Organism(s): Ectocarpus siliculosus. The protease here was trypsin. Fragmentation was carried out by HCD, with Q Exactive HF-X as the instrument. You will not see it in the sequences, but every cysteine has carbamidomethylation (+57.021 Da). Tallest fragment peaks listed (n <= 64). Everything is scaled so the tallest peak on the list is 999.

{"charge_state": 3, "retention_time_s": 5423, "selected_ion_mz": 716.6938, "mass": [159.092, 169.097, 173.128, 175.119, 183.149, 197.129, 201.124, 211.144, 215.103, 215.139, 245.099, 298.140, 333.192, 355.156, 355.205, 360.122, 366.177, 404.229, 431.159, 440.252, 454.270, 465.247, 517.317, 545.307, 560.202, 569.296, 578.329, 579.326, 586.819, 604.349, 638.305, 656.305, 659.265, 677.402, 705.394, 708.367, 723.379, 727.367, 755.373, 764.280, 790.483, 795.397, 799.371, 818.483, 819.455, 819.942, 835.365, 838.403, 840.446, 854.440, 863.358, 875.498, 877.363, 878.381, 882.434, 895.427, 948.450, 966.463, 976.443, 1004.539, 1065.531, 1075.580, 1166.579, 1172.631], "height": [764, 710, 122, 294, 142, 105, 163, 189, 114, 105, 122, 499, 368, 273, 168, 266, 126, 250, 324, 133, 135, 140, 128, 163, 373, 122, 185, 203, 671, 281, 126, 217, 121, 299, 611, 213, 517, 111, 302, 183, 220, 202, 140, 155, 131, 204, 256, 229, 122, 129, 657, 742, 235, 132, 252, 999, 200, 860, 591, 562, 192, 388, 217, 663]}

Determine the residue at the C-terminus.
Lysine [K].

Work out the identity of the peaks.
{"333.19": "y2+", "404.23": "y3+", "517.32": "y4+", "604.35": "y5+", "705.39": "y6+", "818.48": "y7+", "875.50": "y8+", "1004.54": "y9+", "1075.58": "y10+", "1172.63": "y11+", "586.82": "y11++", "197.13": "b2+", "659.27": "b6+", "863.36": "b8+", "976.44": "b9+", "835.37": "a8+", "948.45": "a9+", "298.14": "int. PAE", "360.12": "int. PM[+15.9949]D", "431.16": "int. PM[+15.9949]DA", "560.20": "int. PM[+15.9949]DAE", "569.30": "int. PAEGIT", "159.09": "imm. W"}

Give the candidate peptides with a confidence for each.
VPM[+15.9949]DAEGFLPAEGITSLAWK, probability 99%
Probable co-eluting peptide: VDWPSAVVEGGSSGSGLLTVAGDGSYQLR [z=4] - y1+ 175.12, b2+ 215.10, y4+ 579.33, b6+ 656.31, y6+ 723.38, b7+ 755.37, y7+ 838.40, b8+ 854.44, y8+ 895.43, y9+ 966.46, y10+ 1065.53, y11+ 1166.58